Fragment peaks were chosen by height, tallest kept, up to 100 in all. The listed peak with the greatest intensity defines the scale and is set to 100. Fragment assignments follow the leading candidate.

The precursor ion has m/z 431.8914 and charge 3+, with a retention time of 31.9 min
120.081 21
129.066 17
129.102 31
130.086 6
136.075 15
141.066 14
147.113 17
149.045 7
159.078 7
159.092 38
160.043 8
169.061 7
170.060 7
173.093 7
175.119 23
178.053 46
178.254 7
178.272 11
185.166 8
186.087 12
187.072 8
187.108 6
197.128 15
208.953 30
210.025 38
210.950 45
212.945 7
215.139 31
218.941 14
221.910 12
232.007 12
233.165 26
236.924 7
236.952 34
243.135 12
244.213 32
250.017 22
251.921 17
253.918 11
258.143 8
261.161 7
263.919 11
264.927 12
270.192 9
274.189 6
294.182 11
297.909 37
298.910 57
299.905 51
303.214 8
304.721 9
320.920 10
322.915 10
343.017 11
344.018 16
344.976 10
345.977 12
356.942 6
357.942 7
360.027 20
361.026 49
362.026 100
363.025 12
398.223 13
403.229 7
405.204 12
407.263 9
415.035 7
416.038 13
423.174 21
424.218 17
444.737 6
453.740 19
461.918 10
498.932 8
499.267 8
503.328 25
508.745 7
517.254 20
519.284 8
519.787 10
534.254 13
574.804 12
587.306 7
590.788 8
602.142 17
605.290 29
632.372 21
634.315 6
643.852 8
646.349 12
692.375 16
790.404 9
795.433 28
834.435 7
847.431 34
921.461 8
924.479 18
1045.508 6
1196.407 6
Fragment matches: y1 +R = 175.119, y3 +TE = 405.204, y4 +E = 534.254, y5 +A = 605.290, y7 +GK = 790.404, y8 +G = 847.431, y8²⁺ = 424.218, y9²⁺ +W = 517.254, y10²⁺ +F = 590.788, b2 +IF = 261.161, y9-NH3²⁺ = 508.745, a2 = 233.165, immonium F = 120.081, immonium W = 159.092
Putative peptide: IFWGGKAETER [99%]
PTMs: none
Calculated mass: 1292.6513 Da
Precursor error: +0.8 ppm
Matched intensity: 16%
Bond coverage: 8 of 10
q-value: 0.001
Source protein: Voltage-gated potassium channel subunit beta-2 (Kcnab2, P62482)
Residues: 119-129
Taxon: Mus musculus
Order taken from the database: G5-K6, T9-E10

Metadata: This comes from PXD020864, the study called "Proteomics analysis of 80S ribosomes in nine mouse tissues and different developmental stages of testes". Sample: Mus musculus. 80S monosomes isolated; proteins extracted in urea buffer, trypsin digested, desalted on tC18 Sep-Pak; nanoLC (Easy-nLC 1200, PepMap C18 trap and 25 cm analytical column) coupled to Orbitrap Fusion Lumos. Experimental condition: material: brain; time: adult; extract: 80S ribosome (monosome) proteins. Digestion was done with trypsin. The spectra come from Orbitrap Fusion Lumos, and fragmentation was by HCD.